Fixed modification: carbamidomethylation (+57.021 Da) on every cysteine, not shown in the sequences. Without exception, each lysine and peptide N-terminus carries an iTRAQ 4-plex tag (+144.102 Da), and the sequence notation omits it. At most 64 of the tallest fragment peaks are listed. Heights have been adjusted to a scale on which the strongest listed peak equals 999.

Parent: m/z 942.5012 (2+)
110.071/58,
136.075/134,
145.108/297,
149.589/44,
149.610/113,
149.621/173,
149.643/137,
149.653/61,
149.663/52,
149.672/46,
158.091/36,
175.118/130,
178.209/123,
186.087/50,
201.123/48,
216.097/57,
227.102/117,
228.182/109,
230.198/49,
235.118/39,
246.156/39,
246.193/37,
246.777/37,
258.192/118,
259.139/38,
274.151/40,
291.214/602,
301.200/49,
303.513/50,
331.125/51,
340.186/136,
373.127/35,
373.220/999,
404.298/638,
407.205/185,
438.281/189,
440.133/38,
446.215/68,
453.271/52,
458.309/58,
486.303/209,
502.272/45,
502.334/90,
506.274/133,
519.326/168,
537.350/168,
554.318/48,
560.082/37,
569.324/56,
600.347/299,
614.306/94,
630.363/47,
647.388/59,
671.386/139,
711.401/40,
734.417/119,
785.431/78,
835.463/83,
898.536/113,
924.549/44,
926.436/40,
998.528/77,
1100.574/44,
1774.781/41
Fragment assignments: 136.075 Imm-Y; 145.108 whole tag; 158.091 int(NA-CO); 186.087 int(NA); 216.097 int(NT); 230.198 a1; 258.192 b1; 291.214 y1; 331.125 int(SQD); 373.220 b2; 404.298 y2; 458.309 a3; 486.303 b3; 519.326 y3; 600.347 b4; 630.363 y4-NH3; 647.388 y4; 671.386 b5; 734.417 y5; 785.431 b6; 835.463 y6; 998.528 y7
Peptide call: LDINANTYTSQDLK, 0.99
Modified residues: only the fixed ones | Molecular formula: C76[13C]6H134N20[15N]2O28 | Theoretical neutral mass: 1882.9880 Da | Mass error: -0.1 ppm | Share of listed intensity explained: 57% | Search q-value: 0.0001 | Protein match: Nucleotide exchange factor SIL1 (Sil1, Q9EPK6) | Location: 123-136 | Measured neutral mass: 1882.988 Da | Order not shown by the fragments: none

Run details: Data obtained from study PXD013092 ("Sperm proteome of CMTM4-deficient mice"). Species sampled: Mus musculus. The protein sample was treated with trypsin for digestion. Mass spectrometer used: Q Exactive.